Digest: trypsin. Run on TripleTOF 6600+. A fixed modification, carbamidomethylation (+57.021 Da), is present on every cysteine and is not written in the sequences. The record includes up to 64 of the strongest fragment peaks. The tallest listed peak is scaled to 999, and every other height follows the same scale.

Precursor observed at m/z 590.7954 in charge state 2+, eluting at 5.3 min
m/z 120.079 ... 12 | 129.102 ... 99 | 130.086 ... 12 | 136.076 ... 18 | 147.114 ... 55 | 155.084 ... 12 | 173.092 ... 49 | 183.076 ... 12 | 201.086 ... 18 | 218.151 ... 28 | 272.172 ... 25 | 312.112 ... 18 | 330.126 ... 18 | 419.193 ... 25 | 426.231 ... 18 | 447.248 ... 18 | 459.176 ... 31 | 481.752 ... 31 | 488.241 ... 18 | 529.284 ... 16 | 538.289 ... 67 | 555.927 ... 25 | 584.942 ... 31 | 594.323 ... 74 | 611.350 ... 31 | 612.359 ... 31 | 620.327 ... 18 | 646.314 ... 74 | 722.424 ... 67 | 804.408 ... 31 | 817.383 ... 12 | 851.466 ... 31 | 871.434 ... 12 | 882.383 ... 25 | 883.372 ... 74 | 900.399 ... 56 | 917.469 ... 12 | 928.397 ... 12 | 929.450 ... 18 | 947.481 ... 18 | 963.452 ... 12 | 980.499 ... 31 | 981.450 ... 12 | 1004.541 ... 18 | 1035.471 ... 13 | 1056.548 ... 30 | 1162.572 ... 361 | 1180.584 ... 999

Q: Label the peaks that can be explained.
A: 120.079: imm(F) | 129.102: y1-18 | 130.086: y1-17 | 147.114: y1 | 173.092: a2 | 183.076: b2-18 | 201.086: b2 | 218.151: y2 | 330.126: b3 | 426.231: y7^2 | 447.248: y4 | 459.176: b4 | 481.752: y8-18^2 | 594.323: y5 | 722.424: y6 | 817.383: b7-18 | 851.466: y7 | 963.452: b8 | 980.499: y8 | 1180.584: p

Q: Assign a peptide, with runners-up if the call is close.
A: EAEEKFTQAK
Estimated confidence: almost certain

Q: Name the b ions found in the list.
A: b2, b3, b4 and b8.

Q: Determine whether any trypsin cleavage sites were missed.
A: Yes; the enzyme missed 1, after K5.

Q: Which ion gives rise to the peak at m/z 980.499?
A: The ion at m/z 980.499 is y8, corresponding to the last 8 residues (EEKFTQAK), charge 1+.

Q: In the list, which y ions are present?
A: y1, y2, y4, y5, y6, y7 and y8.